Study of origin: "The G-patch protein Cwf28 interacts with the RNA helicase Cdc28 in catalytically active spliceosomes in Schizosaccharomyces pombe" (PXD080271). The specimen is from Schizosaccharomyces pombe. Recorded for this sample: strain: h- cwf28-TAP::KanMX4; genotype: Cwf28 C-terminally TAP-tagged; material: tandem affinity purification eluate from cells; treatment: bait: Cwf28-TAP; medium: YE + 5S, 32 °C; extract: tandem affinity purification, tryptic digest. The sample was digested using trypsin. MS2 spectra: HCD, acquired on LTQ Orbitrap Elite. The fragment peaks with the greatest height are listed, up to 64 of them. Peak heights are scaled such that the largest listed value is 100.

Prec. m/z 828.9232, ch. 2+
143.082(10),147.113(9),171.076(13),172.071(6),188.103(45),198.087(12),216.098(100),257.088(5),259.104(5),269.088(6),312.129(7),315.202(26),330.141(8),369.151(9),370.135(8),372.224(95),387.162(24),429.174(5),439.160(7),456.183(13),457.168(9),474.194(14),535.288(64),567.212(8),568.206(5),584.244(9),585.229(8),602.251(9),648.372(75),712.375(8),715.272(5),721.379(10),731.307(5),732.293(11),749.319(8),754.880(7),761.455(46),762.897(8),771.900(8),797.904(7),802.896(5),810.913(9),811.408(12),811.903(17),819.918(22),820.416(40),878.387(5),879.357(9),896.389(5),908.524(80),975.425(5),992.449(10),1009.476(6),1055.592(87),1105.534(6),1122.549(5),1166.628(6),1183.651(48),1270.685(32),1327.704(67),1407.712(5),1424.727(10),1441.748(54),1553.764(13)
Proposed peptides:
1) NTNGSQFFILYGPAK, 99%
Modifications: none
Chemical formula: C77H113N19O22
Monoisotopic mass: 1655.8308 Da
Matched intensity: 89%
Taxon: Schizosaccharomyces pombe
Measured neutral mass: 1655.832 Da
Order not fixed by the main ion series: P13-A14
Peak identities:
143.082(10) "unknown",147.113(9) "y1",171.076(13) "unknown",172.071(6) "int. NG",188.103(45) "a2",198.087(12) "b2-18",216.098(100) "b2",257.088(5) "unknown",259.104(5) "int. NGS",269.088(6) "unknown",312.129(7) "b3-18",315.202(26) "y3",330.141(8) "b3",369.151(9) "b4-18",370.135(8) "b4-17",372.224(95) "y4",387.162(24) "b4",429.174(5) "unknown",439.160(7) "unknown",456.183(13) "b5-18",457.168(9) "b5-17",474.194(14) "b5",535.288(64) "y5",567.212(8) "unknown",568.206(5) "unknown",584.244(9) "b6-18",585.229(8) "b6-17",602.251(9) "b6",648.372(75) "y6",712.375(8) "y13-18^2",715.272(5) "unknown",721.379(10) "y13^2",731.307(5) "b7-18",732.293(11) "b7-17",749.319(8) "b7",754.880(7) "unknown",761.455(46) "y7",762.897(8) "y14-18^2",771.900(8) "y14^2",797.904(7) "unknown",802.896(5) "unknown",810.913(9) "unknown",811.408(12) "unknown",811.903(17) "unknown",819.918(22) "parent-18^2",820.416(40) "parent-17^2",878.387(5) "b8-18",879.357(9) "b8-17",896.389(5) "b8",908.524(80) "y8",975.425(5) "unknown",992.449(10) "b9-17",1009.476(6) "b9",1055.592(87) "y9",1105.534(6) "b10-17",1122.549(5) "b10",1166.628(6) "y10-17",1183.651(48) "y10",1270.685(32) "y11",1327.704(67) "y12",1407.712(5) "unknown",1424.727(10) "y13-17",1441.748(54) "y13",1553.764(13) "unknown"